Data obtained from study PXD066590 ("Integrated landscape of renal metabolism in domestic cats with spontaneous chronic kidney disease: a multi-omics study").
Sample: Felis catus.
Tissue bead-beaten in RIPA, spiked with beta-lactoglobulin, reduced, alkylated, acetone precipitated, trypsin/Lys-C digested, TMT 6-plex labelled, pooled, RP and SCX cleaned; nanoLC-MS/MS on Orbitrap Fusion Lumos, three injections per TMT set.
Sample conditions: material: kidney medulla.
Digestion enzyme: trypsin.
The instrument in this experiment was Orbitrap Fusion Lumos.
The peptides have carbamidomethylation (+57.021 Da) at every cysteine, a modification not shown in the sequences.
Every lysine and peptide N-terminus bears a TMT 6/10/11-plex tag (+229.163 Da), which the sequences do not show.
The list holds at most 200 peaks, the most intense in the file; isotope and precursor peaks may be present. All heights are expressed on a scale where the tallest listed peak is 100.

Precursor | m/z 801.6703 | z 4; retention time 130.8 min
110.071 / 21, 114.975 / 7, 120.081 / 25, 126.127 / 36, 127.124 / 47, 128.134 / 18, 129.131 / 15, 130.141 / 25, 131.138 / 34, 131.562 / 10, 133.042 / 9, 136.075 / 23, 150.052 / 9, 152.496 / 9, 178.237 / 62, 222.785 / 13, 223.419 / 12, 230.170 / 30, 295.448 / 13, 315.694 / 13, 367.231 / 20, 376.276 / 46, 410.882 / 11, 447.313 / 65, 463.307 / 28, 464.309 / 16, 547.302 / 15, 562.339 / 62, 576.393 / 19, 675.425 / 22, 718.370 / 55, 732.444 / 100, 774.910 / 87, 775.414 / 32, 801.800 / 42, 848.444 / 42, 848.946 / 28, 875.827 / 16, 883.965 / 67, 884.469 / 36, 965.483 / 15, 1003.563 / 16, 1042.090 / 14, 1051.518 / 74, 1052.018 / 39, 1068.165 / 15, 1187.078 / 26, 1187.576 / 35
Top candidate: HLVGGERDPMNLFAYGDVDGVGIDAK - 99%
Modifications: only the fixed ones | Mass error: +1.1 ppm | Intensity explained: 77% | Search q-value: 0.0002 | Species: Felis catus | Order taken from the database: L2-D8, P9-N11, Y15-D17, D19-G20
Ion assignments: immonium H (110.071), immonium F (120.081), reporter (126.127), reporter (127.124), reporter (128.134), reporter (129.131), reporter (130.141), reporter (131.138), immonium Y (136.075), cleaved tag (230.170), b1 (367.231), y1 (376.276), y2 (447.313), b8^2+ (547.302), y3 (562.339), y4 (675.425), b11^2+ (718.370), y5 (732.444), b12^2+ (774.910), b12^2+ isotope (775.414), b13^2+ (848.444), b13^2+ isotope (848.946), b14^2+ (883.965), b14^2+ isotope (884.469), y8 (1003.563), b17^2+ (1051.518), b17^2+ isotope (1052.018), b20^2+ (1187.078), b20^2+ isotope (1187.576)